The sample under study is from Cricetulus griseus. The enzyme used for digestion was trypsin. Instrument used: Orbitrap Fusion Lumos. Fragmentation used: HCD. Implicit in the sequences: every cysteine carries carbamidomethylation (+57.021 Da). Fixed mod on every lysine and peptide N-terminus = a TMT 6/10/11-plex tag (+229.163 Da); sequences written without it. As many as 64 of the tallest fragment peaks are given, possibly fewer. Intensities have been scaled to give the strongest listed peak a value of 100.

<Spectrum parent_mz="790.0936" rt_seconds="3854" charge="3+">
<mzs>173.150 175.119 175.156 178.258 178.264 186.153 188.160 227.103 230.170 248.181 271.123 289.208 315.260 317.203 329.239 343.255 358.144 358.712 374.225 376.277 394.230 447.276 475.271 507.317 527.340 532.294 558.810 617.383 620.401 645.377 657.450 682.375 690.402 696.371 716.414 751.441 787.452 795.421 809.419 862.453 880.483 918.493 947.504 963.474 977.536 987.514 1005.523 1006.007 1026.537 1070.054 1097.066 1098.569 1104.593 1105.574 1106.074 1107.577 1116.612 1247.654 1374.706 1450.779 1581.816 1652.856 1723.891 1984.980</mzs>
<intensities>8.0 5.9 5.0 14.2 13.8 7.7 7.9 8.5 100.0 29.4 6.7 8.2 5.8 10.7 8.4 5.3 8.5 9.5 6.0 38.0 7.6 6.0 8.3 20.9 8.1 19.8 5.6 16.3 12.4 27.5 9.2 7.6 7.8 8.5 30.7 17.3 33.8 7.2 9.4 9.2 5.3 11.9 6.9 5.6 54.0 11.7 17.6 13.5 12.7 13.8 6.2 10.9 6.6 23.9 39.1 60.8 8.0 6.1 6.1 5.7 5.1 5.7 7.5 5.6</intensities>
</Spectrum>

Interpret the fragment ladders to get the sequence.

Precursor record: m/z 790.0936 | charge 3+ | neutral mass 2367.259 Da.

In the y series, reading runs from the C-terminus and begins at water plus a proton (19.018):
y1 376.277: +357.259 = K(+229.16)
y2 507.317: +131.040 = M
y3 620.401: +113.084 = L/I
y4 751.441: +131.040 = M
y5 880.483: +129.042 = E
y6 977.536: +97.053 = P
y 1450.779: +473.243 = a gap, not read here
y 1581.816: +131.037 = M
y 1652.856: +71.040 = A
y 1723.891: +71.035 = A
Beyond the last y ion, up to the whole peptide (MH+): 644.38 = a gap, not read here

b ladder as read from the N-terminus, with a proton (1.007) as the base:
b1 317.203: +316.196 = S with the terminal +229.16
b2 374.225: +57.022 = G
b3 475.271: +101.046 = T
b4 532.294: +57.023 = G
b5 645.377: +113.083 = L/I
b6 716.414: +71.037 = A
b7 787.452: +71.038 = A
b8 918.493: +131.041 = M
b9 1005.523: +87.030 = S
b10 1104.593: +99.070 = V

Between the cleavages of b 1104.593 and y 977.536, by the precursor mass: 287.14 = perhaps M + R, or T + W (order unknown)

The steps fix SGTGLAAMSV[gap 287.14]PEMLMK, where a mass stands for residues that they leave open. L stands for leucine or isoleucine, which have the same mass.

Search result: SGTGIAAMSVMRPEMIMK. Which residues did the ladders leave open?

- MR: calculated 287.142, observed 287.14
Calculated mass 2367.255 Da; observed 2367.259 Da.

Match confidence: 99%
Ion assignments:
- internal-PE, 227.103
- intact tag, 230.170
- a1, 289.208
- b1, 317.203
- internal-PEM, 358.144
- b2, 374.225
- y1, 376.277
- a3, 447.276
- b3, 475.271
- y2, 507.317
- b4, 532.294
- y7-NH3++, 558.810
- a5, 617.383
- y3, 620.401
- b5, 645.377
- y9++, 682.375
- b12++, 696.371
- b6, 716.414
- y4, 751.441
- b7, 787.452
- b14++, 809.419
- y13++, 862.453
- y5, 880.483
- b8, 918.493
- y15++, 947.504
- y6, 977.536
- b9-H2O, 987.514
- b9, 1005.523
- y17++, 1026.537
- b10, 1104.593
- y7-NH3, 1116.612
- y8-NH3, 1247.654
- b12-NH3, 1374.706
- y10, 1450.779
- y11, 1581.816
- y12, 1652.856
- y13, 1723.891